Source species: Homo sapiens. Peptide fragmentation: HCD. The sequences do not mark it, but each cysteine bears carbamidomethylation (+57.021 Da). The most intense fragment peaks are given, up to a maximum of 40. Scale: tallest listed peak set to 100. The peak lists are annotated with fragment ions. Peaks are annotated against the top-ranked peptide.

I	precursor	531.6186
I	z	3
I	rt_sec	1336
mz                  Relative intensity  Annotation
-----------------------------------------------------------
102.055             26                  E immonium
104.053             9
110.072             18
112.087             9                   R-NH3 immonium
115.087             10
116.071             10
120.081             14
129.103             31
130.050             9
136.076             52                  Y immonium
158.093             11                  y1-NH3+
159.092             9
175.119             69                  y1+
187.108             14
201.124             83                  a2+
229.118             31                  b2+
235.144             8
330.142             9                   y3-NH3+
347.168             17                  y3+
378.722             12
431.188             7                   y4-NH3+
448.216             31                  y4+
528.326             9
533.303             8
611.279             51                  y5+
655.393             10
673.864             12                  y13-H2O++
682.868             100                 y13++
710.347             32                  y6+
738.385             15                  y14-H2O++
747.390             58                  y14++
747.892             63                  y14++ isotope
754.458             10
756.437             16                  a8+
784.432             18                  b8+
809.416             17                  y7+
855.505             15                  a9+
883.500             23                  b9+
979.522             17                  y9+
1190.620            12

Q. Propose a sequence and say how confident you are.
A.
1) VEGTARGIVVYTGDR, probability 99%

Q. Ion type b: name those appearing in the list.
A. b2, b8 and b9.

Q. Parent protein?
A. Sodium/potassium-transporting ATPase subunit alpha-1 (ATP1A1, P05023), residues 250 to 264.